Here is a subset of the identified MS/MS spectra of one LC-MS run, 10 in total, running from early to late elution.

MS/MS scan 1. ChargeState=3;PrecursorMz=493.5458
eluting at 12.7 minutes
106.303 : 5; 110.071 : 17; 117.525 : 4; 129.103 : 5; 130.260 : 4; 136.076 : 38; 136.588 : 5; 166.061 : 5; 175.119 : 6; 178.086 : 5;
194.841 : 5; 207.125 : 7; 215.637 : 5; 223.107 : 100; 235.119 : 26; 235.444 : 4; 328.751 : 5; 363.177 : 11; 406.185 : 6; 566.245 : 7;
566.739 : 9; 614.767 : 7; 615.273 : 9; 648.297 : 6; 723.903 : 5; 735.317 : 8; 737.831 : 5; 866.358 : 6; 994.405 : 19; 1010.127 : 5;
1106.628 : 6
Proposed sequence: SYPHQMSGGQCQR
Confidence: good, 90%
Fragment ions:
106.303 : 5 <unassigned>; 110.071 : 17 <H immonium>; 117.525 : 4 <unassigned>; 129.103 : 5 <unassigned>; 130.260 : 4 <unassigned>; 136.076 : 38 <Y immonium>; 136.588 : 5 <unassigned>; 166.061 : 5 <unassigned>; 175.119 : 6 <y1>; 178.086 : 5 <unassigned>;
194.841 : 5 <unassigned>; 207.125 : 7 <int PH-CO>; 215.637 : 5 <unassigned>; 223.107 : 100 <a2>; 235.119 : 26 <int PH>; 235.444 : 4 <unassigned>; 328.751 : 5 <unassigned>; 363.177 : 11 <int PHQ>; 406.185 : 6 <y3>; 566.245 : 7 <y10^2>;
566.739 : 9 <unassigned>; 614.767 : 7 <y11^2>; 615.273 : 9 <y11^2 iso1>; 648.297 : 6 <y6>; 723.903 : 5 <unassigned>; 735.317 : 8 <y7>; 737.831 : 5 <unassigned>; 866.358 : 6 <y8>; 994.405 : 19 <y9>; 1010.127 : 5 <unassigned>;
1106.628 : 6 <unassigned>

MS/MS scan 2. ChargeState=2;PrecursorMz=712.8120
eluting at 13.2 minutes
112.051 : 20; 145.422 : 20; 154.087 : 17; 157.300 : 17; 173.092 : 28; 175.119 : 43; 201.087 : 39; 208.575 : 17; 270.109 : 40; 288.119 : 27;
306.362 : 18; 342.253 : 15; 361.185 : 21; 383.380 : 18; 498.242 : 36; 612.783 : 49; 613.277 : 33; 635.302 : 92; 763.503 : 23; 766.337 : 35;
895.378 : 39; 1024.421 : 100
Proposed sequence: AESIEEMHHADR
Confidence: firm, 99%
Fragment ions:
112.051 : 20 <unassigned>; 145.422 : 20 <unassigned>; 154.087 : 17 <unassigned>; 157.300 : 17 <unassigned>; 173.092 : 28 <a2>; 175.119 : 43 <y1>; 201.087 : 39 <b2>; 208.575 : 17 <unassigned>; 270.109 : 40 <b3-H2O>; 288.119 : 27 <b3>;
306.362 : 18 <unassigned>; 342.253 : 15 <unassigned>; 361.185 : 21 <y3>; 383.380 : 18 <unassigned>; 498.242 : 36 <y4>; 612.783 : 49 <y10^2>; 613.277 : 33 <unassigned>; 635.302 : 92 <y5>; 763.503 : 23 <unassigned>; 766.337 : 35 <y6>;
895.378 : 39 <y7>; 1024.421 : 100 <y8>

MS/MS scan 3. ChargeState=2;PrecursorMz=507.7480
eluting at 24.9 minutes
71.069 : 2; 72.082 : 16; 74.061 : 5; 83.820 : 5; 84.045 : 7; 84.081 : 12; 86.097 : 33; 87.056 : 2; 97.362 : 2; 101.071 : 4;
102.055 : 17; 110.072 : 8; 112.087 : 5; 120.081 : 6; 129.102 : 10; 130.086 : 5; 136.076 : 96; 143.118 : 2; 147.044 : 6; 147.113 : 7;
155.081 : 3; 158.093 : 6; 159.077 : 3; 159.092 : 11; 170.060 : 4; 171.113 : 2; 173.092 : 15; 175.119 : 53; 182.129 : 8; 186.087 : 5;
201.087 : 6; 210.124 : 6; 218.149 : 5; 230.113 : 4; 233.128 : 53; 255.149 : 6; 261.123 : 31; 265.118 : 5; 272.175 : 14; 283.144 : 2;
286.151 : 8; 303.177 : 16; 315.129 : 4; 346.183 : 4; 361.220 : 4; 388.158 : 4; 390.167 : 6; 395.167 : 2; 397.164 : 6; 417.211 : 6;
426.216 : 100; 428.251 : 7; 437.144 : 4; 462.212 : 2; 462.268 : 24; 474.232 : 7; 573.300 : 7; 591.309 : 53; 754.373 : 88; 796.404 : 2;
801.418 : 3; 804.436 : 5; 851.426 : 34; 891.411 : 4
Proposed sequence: YPYETSVR
Confidence: firm, 99%
Fragment ions:
71.069 : 2 <unassigned>; 72.082 : 16 <V immonium>; 74.061 : 5 <T immonium>; 83.820 : 5 <unassigned>; 84.045 : 7 <E-H2O immonium>; 84.081 : 12 <unassigned>; 86.097 : 33 <unassigned>; 87.056 : 2 <unassigned>; 97.362 : 2 <unassigned>; 101.071 : 4 <unassigned>;
102.055 : 17 <E immonium>; 110.072 : 8 <unassigned>; 112.087 : 5 <R-NH3 immonium>; 120.081 : 6 <unassigned>; 129.102 : 10 <unassigned>; 130.086 : 5 <unassigned>; 136.076 : 96 <Y immonium>; 143.118 : 2 <unassigned>; 147.044 : 6 <unassigned>; 147.113 : 7 <unassigned>;
155.081 : 3 <unassigned>; 158.093 : 6 <y1-NH3>; 159.077 : 3 <unassigned>; 159.092 : 11 <unassigned>; 170.060 : 4 <unassigned>; 171.113 : 2 <unassigned>; 173.092 : 15 <unassigned>; 175.119 : 53 <y1>; 182.129 : 8 <unassigned>; 186.087 : 5 <unassigned>;
201.087 : 6 <unassigned>; 210.124 : 6 <unassigned>; 218.149 : 5 <unassigned>; 230.113 : 4 <unassigned>; 233.128 : 53 <a2>; 255.149 : 6 <unassigned>; 261.123 : 31 <b2>; 265.118 : 5 <unassigned>; 272.175 : 14 <unassigned>; 283.144 : 2 <unassigned>;
286.151 : 8 <unassigned>; 303.177 : 16 <unassigned>; 315.129 : 4 <unassigned>; 346.183 : 4 <unassigned>; 361.220 : 4 <y3>; 388.158 : 4 <unassigned>; 390.167 : 6 <int PYE>; 395.167 : 2 <unassigned>; 397.164 : 6 <unassigned>; 417.211 : 6 <y7-H2O^2>;
426.216 : 100 <y7^2>; 428.251 : 7 <unassigned>; 437.144 : 4 <unassigned>; 462.212 : 2 <unassigned>; 462.268 : 24 <y4>; 474.232 : 7 <unassigned>; 573.300 : 7 <y5-H2O>; 591.309 : 53 <y5>; 754.373 : 88 <y6>; 796.404 : 2 <unassigned>;
801.418 : 3 <unassigned>; 804.436 : 5 <unassigned>; 851.426 : 34 <y7>; 891.411 : 4 <unassigned>

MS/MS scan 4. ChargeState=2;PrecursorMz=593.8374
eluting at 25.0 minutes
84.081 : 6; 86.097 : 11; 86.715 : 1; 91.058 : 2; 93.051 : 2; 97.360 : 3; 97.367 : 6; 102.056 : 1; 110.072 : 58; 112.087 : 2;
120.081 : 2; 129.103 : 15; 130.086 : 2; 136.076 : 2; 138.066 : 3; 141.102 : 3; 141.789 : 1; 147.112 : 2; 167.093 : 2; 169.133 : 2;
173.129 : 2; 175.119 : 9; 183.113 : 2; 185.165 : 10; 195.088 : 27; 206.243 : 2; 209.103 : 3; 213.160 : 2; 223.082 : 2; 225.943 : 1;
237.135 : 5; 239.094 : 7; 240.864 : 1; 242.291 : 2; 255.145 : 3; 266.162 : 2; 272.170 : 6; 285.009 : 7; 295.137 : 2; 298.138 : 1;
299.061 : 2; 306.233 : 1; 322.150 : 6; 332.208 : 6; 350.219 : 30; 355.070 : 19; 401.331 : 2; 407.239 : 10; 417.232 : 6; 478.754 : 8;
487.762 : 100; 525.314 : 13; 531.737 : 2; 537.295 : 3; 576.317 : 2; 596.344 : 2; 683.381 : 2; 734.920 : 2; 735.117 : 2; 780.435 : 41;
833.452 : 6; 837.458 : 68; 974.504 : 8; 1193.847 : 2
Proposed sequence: LVHGPSAPGVPR
Confidence: firm, 99%
Fragment ions:
84.081 : 6 <unassigned>; 86.097 : 11 <L/I immonium>; 86.715 : 1 <unassigned>; 91.058 : 2 <unassigned>; 93.051 : 2 <unassigned>; 97.360 : 3 <unassigned>; 97.367 : 6 <unassigned>; 102.056 : 1 <unassigned>; 110.072 : 58 <H immonium>; 112.087 : 2 <R-NH3 immonium>;
120.081 : 2 <unassigned>; 129.103 : 15 <unassigned>; 130.086 : 2 <unassigned>; 136.076 : 2 <unassigned>; 138.066 : 3 <unassigned>; 141.102 : 3 <unassigned>; 141.789 : 1 <unassigned>; 147.112 : 2 <unassigned>; 167.093 : 2 <int HG-CO>; 169.133 : 2 <unassigned>;
173.129 : 2 <unassigned>; 175.119 : 9 <y1>; 183.113 : 2 <unassigned>; 185.165 : 10 <a2>; 195.088 : 27 <int HG>; 206.243 : 2 <unassigned>; 209.103 : 3 <unassigned>; 213.160 : 2 <b2>; 223.082 : 2 <unassigned>; 225.943 : 1 <unassigned>;
237.135 : 5 <int VH>; 239.094 : 7 <unassigned>; 240.864 : 1 <unassigned>; 242.291 : 2 <unassigned>; 255.145 : 3 <y2-NH3>; 266.162 : 2 <unassigned>; 272.170 : 6 <y2>; 285.009 : 7 <unassigned>; 295.137 : 2 <unassigned>; 298.138 : 1 <unassigned>;
299.061 : 2 <unassigned>; 306.233 : 1 <unassigned>; 322.150 : 6 <unassigned>; 332.208 : 6 <b3-H2O>; 350.219 : 30 <b3>; 355.070 : 19 <unassigned>; 401.331 : 2 <unassigned>; 407.239 : 10 <b4>; 417.232 : 6 <unassigned>; 478.754 : 8 <y10-H2O^2>;
487.762 : 100 <y10^2>; 525.314 : 13 <y5>; 531.737 : 2 <unassigned>; 537.295 : 3 <y11^2>; 576.317 : 2 <unassigned>; 596.344 : 2 <y6>; 683.381 : 2 <y7>; 734.920 : 2 <unassigned>; 735.117 : 2 <unassigned>; 780.435 : 41 <y8>;
833.452 : 6 <unassigned>; 837.458 : 68 <y9>; 974.504 : 8 <y10>; 1193.847 : 2 <unassigned>

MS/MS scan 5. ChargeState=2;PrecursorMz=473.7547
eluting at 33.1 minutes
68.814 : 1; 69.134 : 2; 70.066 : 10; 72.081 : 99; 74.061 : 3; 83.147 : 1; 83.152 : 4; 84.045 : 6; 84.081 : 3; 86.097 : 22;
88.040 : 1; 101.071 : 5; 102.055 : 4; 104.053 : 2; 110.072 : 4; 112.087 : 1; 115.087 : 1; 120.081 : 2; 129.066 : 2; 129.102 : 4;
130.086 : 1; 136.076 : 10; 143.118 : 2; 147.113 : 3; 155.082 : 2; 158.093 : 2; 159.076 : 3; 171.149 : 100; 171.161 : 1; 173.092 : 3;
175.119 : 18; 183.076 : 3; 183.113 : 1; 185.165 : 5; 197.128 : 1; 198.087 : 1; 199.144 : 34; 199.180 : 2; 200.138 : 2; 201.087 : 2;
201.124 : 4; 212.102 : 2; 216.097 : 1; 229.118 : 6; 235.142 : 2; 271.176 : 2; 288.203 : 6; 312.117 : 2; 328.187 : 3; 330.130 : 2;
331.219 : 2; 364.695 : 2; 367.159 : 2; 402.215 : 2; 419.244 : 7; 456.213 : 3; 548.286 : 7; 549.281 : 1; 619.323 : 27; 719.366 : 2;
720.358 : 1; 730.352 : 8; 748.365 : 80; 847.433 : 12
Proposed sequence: VVEAEMLR
Confidence: firm, 99%
Fragment ions:
68.814 : 1 <unassigned>; 69.134 : 2 <unassigned>; 70.066 : 10 <unassigned>; 72.081 : 99 <V immonium>; 74.061 : 3 <unassigned>; 83.147 : 1 <unassigned>; 83.152 : 4 <unassigned>; 84.045 : 6 <E-H2O immonium>; 84.081 : 3 <unassigned>; 86.097 : 22 <L/I immonium>;
88.040 : 1 <unassigned>; 101.071 : 5 <unassigned>; 102.055 : 4 <E immonium>; 104.053 : 2 <M immonium>; 110.072 : 4 <unassigned>; 112.087 : 1 <R-NH3 immonium>; 115.087 : 1 <unassigned>; 120.081 : 2 <unassigned>; 129.066 : 2 <unassigned>; 129.102 : 4 <unassigned>;
130.086 : 1 <unassigned>; 136.076 : 10 <unassigned>; 143.118 : 2 <unassigned>; 147.113 : 3 <unassigned>; 155.082 : 2 <unassigned>; 158.093 : 2 <y1-NH3>; 159.076 : 3 <unassigned>; 171.149 : 100 <a2>; 171.161 : 1 <unassigned>; 173.092 : 3 <int EA-CO>;
175.119 : 18 <y1>; 183.076 : 3 <int EA-H2O>; 183.113 : 1 <unassigned>; 185.165 : 5 <unassigned>; 197.128 : 1 <unassigned>; 198.087 : 1 <unassigned>; 199.144 : 34 <b2>; 199.180 : 2 <unassigned>; 200.138 : 2 <unassigned>; 201.087 : 2 <int EA>;
201.124 : 4 <int VE-CO>; 212.102 : 2 <unassigned>; 216.097 : 1 <unassigned>; 229.118 : 6 <int VE>; 235.142 : 2 <unassigned>; 271.176 : 2 <y2-NH3>; 288.203 : 6 <y2>; 312.117 : 2 <int EAE-H2O>; 328.187 : 3 <b3>; 330.130 : 2 <int EAE>;
331.219 : 2 <unassigned>; 364.695 : 2 <unassigned>; 367.159 : 2 <unassigned>; 402.215 : 2 <y3-NH3>; 419.244 : 7 <y3>; 456.213 : 3 <unassigned>; 548.286 : 7 <y4>; 549.281 : 1 <unassigned>; 619.323 : 27 <y5>; 719.366 : 2 <unassigned>;
720.358 : 1 <unassigned>; 730.352 : 8 <y6-H2O>; 748.365 : 80 <y6>; 847.433 : 12 <y7>

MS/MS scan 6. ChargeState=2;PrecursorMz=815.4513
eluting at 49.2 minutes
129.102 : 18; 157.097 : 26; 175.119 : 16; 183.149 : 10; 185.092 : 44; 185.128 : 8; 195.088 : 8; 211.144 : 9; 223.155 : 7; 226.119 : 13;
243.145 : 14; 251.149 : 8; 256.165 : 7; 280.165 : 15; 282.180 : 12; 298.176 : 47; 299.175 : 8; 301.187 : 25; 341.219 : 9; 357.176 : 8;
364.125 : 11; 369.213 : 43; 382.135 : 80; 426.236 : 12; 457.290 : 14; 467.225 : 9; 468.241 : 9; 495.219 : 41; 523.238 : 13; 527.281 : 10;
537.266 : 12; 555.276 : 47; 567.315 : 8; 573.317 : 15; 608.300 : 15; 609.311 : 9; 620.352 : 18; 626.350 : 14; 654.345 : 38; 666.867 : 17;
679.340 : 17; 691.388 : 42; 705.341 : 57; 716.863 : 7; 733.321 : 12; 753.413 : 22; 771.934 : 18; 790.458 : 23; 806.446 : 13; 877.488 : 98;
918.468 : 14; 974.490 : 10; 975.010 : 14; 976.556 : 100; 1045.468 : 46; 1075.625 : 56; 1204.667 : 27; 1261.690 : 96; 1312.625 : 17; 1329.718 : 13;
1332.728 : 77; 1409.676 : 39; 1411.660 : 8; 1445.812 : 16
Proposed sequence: SPIAGEVVSVAYRPGK
Confidence: firm, 99%
Fragment ions:
129.102 : 18 <y1-H2O>; 157.097 : 26 <a2>; 175.119 : 16 <unassigned>; 183.149 : 10 <int PI-CO>; 185.092 : 44 <b2>; 185.128 : 8 <int IA>; 195.088 : 8 <unassigned>; 211.144 : 9 <int PI>; 223.155 : 7 <unassigned>; 226.119 : 13 <unassigned>;
243.145 : 14 <unassigned>; 251.149 : 8 <unassigned>; 256.165 : 7 <unassigned>; 280.165 : 15 <b3-H2O>; 282.180 : 12 <int PIA>; 298.176 : 47 <b3>; 299.175 : 8 <unassigned>; 301.187 : 25 <y3>; 341.219 : 9 <a4>; 357.176 : 8 <int AGEV>;
364.125 : 11 <unassigned>; 369.213 : 43 <b4>; 382.135 : 80 <unassigned>; 426.236 : 12 <b5>; 457.290 : 14 <y4>; 467.225 : 9 <unassigned>; 468.241 : 9 <unassigned>; 495.219 : 41 <unassigned>; 523.238 : 13 <unassigned>; 527.281 : 10 <a6>;
537.266 : 12 <b6-H2O>; 555.276 : 47 <b6>; 567.315 : 8 <int PIAGEV>; 573.317 : 15 <unassigned>; 608.300 : 15 <unassigned>; 609.311 : 9 <unassigned>; 620.352 : 18 <y5>; 626.350 : 14 <a7>; 654.345 : 38 <b7>; 666.867 : 17 <y13^2>;
679.340 : 17 <unassigned>; 691.388 : 42 <y6>; 705.341 : 57 <unassigned>; 716.863 : 7 <unassigned>; 733.321 : 12 <unassigned>; 753.413 : 22 <b8>; 771.934 : 18 <y15^2>; 790.458 : 23 <y7>; 806.446 : 13 <prec-H2O^2>; 877.488 : 98 <y8>;
918.468 : 14 <unassigned>; 974.490 : 10 <unassigned>; 975.010 : 14 <unassigned>; 976.556 : 100 <y9>; 1045.468 : 46 <unassigned>; 1075.625 : 56 <y10>; 1204.667 : 27 <y11>; 1261.690 : 96 <y12>; 1312.625 : 17 <unassigned>; 1329.718 : 13 <b13>;
1332.728 : 77 <y13>; 1409.676 : 39 <unassigned>; 1411.660 : 8 <unassigned>; 1445.812 : 16 <y14>

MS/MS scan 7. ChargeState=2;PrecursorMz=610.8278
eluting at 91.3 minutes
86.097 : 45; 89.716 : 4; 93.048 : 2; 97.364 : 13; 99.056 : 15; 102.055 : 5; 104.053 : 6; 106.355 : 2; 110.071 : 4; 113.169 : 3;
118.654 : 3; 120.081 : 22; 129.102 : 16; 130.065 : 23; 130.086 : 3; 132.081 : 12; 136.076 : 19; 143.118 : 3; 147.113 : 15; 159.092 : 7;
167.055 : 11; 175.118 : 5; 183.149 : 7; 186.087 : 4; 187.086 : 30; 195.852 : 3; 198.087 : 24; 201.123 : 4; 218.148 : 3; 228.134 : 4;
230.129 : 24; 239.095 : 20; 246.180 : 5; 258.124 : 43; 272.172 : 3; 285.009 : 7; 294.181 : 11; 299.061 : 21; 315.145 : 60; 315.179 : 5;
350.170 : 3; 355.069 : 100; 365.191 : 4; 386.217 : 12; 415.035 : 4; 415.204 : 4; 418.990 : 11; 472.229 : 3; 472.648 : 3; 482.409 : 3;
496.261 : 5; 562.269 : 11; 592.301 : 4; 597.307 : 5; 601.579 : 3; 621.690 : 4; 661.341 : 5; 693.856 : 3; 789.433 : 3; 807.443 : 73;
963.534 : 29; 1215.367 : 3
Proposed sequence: AWGVPLTCFVK
Confidence: good, 90%
Fragment ions:
86.097 : 45 <L/I immonium>; 89.716 : 4 <unassigned>; 93.048 : 2 <unassigned>; 97.364 : 13 <unassigned>; 99.056 : 15 <unassigned>; 102.055 : 5 <unassigned>; 104.053 : 6 <unassigned>; 106.355 : 2 <unassigned>; 110.071 : 4 <unassigned>; 113.169 : 3 <unassigned>;
118.654 : 3 <unassigned>; 120.081 : 22 <F immonium>; 129.102 : 16 <y1-H2O>; 130.065 : 23 <unassigned>; 130.086 : 3 <y1-NH3>; 132.081 : 12 <unassigned>; 136.076 : 19 <unassigned>; 143.118 : 3 <unassigned>; 147.113 : 15 <y1>; 159.092 : 7 <W immonium>;
167.055 : 11 <unassigned>; 175.118 : 5 <unassigned>; 183.149 : 7 <unassigned>; 186.087 : 4 <unassigned>; 187.086 : 30 <unassigned>; 195.852 : 3 <unassigned>; 198.087 : 24 <unassigned>; 201.123 : 4 <unassigned>; 218.148 : 3 <unassigned>; 228.134 : 4 <unassigned>;
230.129 : 24 <a2>; 239.095 : 20 <unassigned>; 246.180 : 5 <y2>; 258.124 : 43 <b2>; 272.172 : 3 <unassigned>; 285.009 : 7 <unassigned>; 294.181 : 11 <unassigned>; 299.061 : 21 <unassigned>; 315.145 : 60 <b3>; 315.179 : 5 <unassigned>;
350.170 : 3 <unassigned>; 355.069 : 100 <unassigned>; 365.191 : 4 <unassigned>; 386.217 : 12 <unassigned>; 415.035 : 4 <unassigned>; 415.204 : 4 <int PLTC>; 418.990 : 11 <unassigned>; 472.229 : 3 <unassigned>; 472.648 : 3 <unassigned>; 482.409 : 3 <unassigned>;
496.261 : 5 <y4>; 562.269 : 11 <int PLTCF>; 592.301 : 4 <unassigned>; 597.307 : 5 <y5>; 601.579 : 3 <unassigned>; 621.690 : 4 <unassigned>; 661.341 : 5 <int PLTCFV>; 693.856 : 3 <unassigned>; 789.433 : 3 <y7-H2O>; 807.443 : 73 <y7>;
963.534 : 29 <y9>; 1215.367 : 3 <unassigned>

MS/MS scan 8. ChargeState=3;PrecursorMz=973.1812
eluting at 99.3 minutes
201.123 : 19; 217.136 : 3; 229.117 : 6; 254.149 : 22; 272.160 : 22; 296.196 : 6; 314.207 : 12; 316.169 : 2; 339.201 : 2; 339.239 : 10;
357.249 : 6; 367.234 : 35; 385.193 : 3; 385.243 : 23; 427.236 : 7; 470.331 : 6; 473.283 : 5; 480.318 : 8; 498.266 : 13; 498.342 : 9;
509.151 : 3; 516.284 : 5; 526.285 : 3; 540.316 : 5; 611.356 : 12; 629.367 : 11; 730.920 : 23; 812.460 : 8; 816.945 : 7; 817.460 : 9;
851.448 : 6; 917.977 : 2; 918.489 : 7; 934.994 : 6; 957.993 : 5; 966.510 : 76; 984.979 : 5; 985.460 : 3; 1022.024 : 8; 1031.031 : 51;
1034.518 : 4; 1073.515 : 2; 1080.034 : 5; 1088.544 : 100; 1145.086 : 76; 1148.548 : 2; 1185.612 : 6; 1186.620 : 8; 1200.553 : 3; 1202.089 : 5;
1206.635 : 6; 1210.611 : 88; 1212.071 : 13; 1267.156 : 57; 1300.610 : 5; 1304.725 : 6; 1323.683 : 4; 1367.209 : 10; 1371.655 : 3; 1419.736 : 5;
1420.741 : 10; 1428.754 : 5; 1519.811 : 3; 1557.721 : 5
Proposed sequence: ALSILMIDEPMAGDRPQPGLPLELNAR
Confidence: firm, 99%
Fragment ions:
201.123 : 19 <int LS>; 217.136 : 3 <unassigned>; 229.117 : 6 <int ID>; 254.149 : 22 <b3-H2O>; 272.160 : 22 <b3>; 296.196 : 6 <int LSI-H2O>; 314.207 : 12 <int LSI>; 316.169 : 2 <unassigned>; 339.201 : 2 <unassigned>; 339.239 : 10 <unassigned>;
357.249 : 6 <a4>; 367.234 : 35 <b4-H2O>; 385.193 : 3 <unassigned>; 385.243 : 23 <b4>; 427.236 : 7 <unassigned>; 470.331 : 6 <unassigned>; 473.283 : 5 <y4>; 480.318 : 8 <b5-H2O>; 498.266 : 13 <unassigned>; 498.342 : 9 <unassigned>;
509.151 : 3 <unassigned>; 516.284 : 5 <unassigned>; 526.285 : 3 <unassigned>; 540.316 : 5 <y10^2>; 611.356 : 12 <b6-H2O>; 629.367 : 11 <b6>; 730.920 : 23 <y13^2>; 812.460 : 8 <y7>; 816.945 : 7 <y15^2>; 817.460 : 9 <unassigned>;
851.448 : 6 <unassigned>; 917.977 : 2 <y17^2>; 918.489 : 7 <unassigned>; 934.994 : 6 <unassigned>; 957.993 : 5 <y18-NH3^2>; 966.510 : 76 <y18^2>; 984.979 : 5 <unassigned>; 985.460 : 3 <unassigned>; 1022.024 : 8 <y19-H2O^2>; 1031.031 : 51 <y19^2>;
1034.518 : 4 <unassigned>; 1073.515 : 2 <unassigned>; 1080.034 : 5 <y20-NH3^2>; 1088.544 : 100 <y20^2>; 1145.086 : 76 <y21^2>; 1148.548 : 2 <unassigned>; 1185.612 : 6 <unassigned>; 1186.620 : 8 <unassigned>; 1200.553 : 3 <unassigned>; 1202.089 : 5 <y22-NH3^2>;
1206.635 : 6 <unassigned>; 1210.611 : 88 <y22^2>; 1212.071 : 13 <unassigned>; 1267.156 : 57 <y23^2>; 1300.610 : 5 <unassigned>; 1304.725 : 6 <y12>; 1323.683 : 4 <y24^2>; 1367.209 : 10 <y25^2>; 1371.655 : 3 <unassigned>; 1419.736 : 5 <unassigned>;
1420.741 : 10 <unassigned>; 1428.754 : 5 <unassigned>; 1519.811 : 3 <unassigned>; 1557.721 : 5 <unassigned>

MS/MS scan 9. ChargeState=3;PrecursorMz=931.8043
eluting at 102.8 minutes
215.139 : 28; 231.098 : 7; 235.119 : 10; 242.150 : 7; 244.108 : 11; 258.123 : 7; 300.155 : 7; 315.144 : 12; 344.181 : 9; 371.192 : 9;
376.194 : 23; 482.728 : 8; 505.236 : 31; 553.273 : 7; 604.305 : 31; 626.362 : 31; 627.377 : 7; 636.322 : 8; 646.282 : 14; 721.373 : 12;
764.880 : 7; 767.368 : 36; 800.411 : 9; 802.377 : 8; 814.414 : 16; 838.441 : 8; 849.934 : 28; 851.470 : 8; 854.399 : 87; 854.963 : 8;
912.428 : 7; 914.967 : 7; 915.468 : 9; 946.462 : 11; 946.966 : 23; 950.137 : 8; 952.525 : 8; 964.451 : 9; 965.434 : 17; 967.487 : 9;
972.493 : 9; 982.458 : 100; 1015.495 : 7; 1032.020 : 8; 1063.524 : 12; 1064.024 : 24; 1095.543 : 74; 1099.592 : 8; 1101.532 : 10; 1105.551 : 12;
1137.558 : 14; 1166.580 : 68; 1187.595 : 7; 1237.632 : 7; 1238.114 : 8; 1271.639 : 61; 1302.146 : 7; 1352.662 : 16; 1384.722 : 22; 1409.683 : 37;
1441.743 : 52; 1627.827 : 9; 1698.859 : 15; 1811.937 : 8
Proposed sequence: GIEAVRPGATFGDIGWAIQSYVESNR
Confidence: firm, 99%
Fragment ions:
215.139 : 28 <unassigned>; 231.098 : 7 <unassigned>; 235.119 : 10 <unassigned>; 242.150 : 7 <int IQ>; 244.108 : 11 <int GW>; 258.123 : 7 <int WA>; 300.155 : 7 <b3>; 315.144 : 12 <int GWA>; 344.181 : 9 <unassigned>; 371.192 : 9 <b4>;
376.194 : 23 <y3>; 482.728 : 8 <y8-H2O^2>; 505.236 : 31 <y4>; 553.273 : 7 <unassigned>; 604.305 : 31 <y5>; 626.362 : 31 <b6>; 627.377 : 7 <unassigned>; 636.322 : 8 <b13^2>; 646.282 : 14 <unassigned>; 721.373 : 12 <b15^2>;
764.880 : 7 <unassigned>; 767.368 : 36 <y6>; 800.411 : 9 <unassigned>; 802.377 : 8 <unassigned>; 814.414 : 16 <b16^2>; 838.441 : 8 <unassigned>; 849.934 : 28 <b17^2>; 851.470 : 8 <b9>; 854.399 : 87 <y7>; 854.963 : 8 <unassigned>;
912.428 : 7 <unassigned>; 914.967 : 7 <unassigned>; 915.468 : 9 <unassigned>; 946.462 : 11 <unassigned>; 946.966 : 23 <unassigned>; 950.137 : 8 <unassigned>; 952.525 : 8 <b10>; 964.451 : 9 <y8-H2O>; 965.434 : 17 <y8-NH3>; 967.487 : 9 <unassigned>;
972.493 : 9 <unassigned>; 982.458 : 100 <y8>; 1015.495 : 7 <unassigned>; 1032.020 : 8 <unassigned>; 1063.524 : 12 <unassigned>; 1064.024 : 24 <unassigned>; 1095.543 : 74 <y9>; 1099.592 : 8 <b11>; 1101.532 : 10 <unassigned>; 1105.551 : 12 <unassigned>;
1137.558 : 14 <unassigned>; 1166.580 : 68 <y10>; 1187.595 : 7 <unassigned>; 1237.632 : 7 <unassigned>; 1238.114 : 8 <unassigned>; 1271.639 : 61 <b13>; 1302.146 : 7 <unassigned>; 1352.662 : 16 <y11>; 1384.722 : 22 <b14>; 1409.683 : 37 <y12>;
1441.743 : 52 <b15>; 1627.827 : 9 <b16>; 1698.859 : 15 <b17>; 1811.937 : 8 <b18>

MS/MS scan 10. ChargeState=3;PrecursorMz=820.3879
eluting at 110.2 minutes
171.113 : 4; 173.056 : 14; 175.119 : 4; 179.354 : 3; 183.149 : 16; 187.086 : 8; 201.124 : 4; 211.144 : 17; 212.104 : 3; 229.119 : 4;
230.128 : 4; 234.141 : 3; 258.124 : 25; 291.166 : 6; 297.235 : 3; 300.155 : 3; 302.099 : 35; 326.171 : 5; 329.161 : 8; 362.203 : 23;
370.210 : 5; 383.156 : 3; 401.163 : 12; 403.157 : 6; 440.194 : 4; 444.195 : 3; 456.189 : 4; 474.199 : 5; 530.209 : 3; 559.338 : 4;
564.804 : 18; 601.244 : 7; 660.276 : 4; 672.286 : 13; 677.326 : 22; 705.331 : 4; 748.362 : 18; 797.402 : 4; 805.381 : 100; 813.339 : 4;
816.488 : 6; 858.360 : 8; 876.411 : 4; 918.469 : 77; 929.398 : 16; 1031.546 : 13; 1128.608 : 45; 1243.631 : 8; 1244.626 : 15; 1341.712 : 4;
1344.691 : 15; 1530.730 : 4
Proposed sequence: GDEVEAAWAWTDPIIGAWEAGSK
Confidence: firm, 99%
Fragment ions:
171.113 : 4 <int IG>; 173.056 : 14 <b2>; 175.119 : 4 <unassigned>; 179.354 : 3 <unassigned>; 183.149 : 16 <int PI-CO>; 187.086 : 8 <unassigned>; 201.124 : 4 <int EV-CO>; 211.144 : 17 <int PI>; 212.104 : 3 <unassigned>; 229.119 : 4 <int EV>;
230.128 : 4 <int AW-CO>; 234.141 : 3 <y2>; 258.124 : 25 <int AW>; 291.166 : 6 <y3>; 297.235 : 3 <unassigned>; 300.155 : 3 <int VEA>; 302.099 : 35 <b3>; 326.171 : 5 <int DPI>; 329.161 : 8 <int AAW>; 362.203 : 23 <y4>;
370.210 : 5 <unassigned>; 383.156 : 3 <b4-H2O>; 401.163 : 12 <b4>; 403.157 : 6 <unassigned>; 440.194 : 4 <unassigned>; 444.195 : 3 <unassigned>; 456.189 : 4 <unassigned>; 474.199 : 5 <int AWTD>; 530.209 : 3 <b5>; 559.338 : 4 <unassigned>;
564.804 : 18 <y11^2>; 601.244 : 7 <b6>; 660.276 : 4 <unassigned>; 672.286 : 13 <b7>; 677.326 : 22 <y6>; 705.331 : 4 <unassigned>; 748.362 : 18 <y7>; 797.402 : 4 <unassigned>; 805.381 : 100 <y8>; 813.339 : 4 <unassigned>;
816.488 : 6 <unassigned>; 858.360 : 8 <b8>; 876.411 : 4 <unassigned>; 918.469 : 77 <y9>; 929.398 : 16 <b9>; 1031.546 : 13 <y10>; 1128.608 : 45 <y11>; 1243.631 : 8 <y12>; 1244.626 : 15 <unassigned>; 1341.712 : 4 <unassigned>;
1344.691 : 15 <y13>; 1530.730 : 4 <unassigned>

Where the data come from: The sample originates from Paracoccus denitrificans SD1. Recorded for this sample: material: cells. The proteins were cleaved with trypsin. Spectra were acquired by HCD fragmentation; the instrument was Orbitrap Exploris 480.